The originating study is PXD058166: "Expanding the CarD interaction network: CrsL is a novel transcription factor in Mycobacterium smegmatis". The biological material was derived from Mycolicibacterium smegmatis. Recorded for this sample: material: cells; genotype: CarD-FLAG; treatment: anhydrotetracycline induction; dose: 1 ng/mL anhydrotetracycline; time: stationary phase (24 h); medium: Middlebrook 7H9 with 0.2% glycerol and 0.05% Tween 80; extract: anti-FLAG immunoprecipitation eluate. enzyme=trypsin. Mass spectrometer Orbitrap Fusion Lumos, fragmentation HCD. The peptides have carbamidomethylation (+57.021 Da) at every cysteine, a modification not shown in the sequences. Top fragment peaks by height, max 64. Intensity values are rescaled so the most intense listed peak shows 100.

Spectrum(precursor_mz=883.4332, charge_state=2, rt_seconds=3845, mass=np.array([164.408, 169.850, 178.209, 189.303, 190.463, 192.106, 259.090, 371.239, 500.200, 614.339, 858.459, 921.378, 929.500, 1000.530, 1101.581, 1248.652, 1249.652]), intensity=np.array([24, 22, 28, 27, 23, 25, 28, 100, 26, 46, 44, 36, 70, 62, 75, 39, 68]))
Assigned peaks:
- 371.239: y3 +PVR
- 614.339: y5 +GW
- 858.459: y7 +ML
- 929.500: y8 +A
- 1000.530: y9 +A
- 1101.581: y10 +T
- 1248.652: y11 +F
- 500.200: b5-H2O
- 259.090: int EE
Proposed sequence: TASEEFTAAMLGWPVR (90%)
Mods: none
Theoretical neutral mass: 1764.8505 Da
Explained intensity: 66%
Backbone bonds with an ion: 7 of 15
Source protein: Methyltransferase, UbiE/COQ5 family protein (MSMEG_1049, A0QRA8)
Protein positions: 257-272
Neutral mass: 1764.852 Da
Stretches of unproven order: T1-E5, M10-L11, G12-W13, P14-R16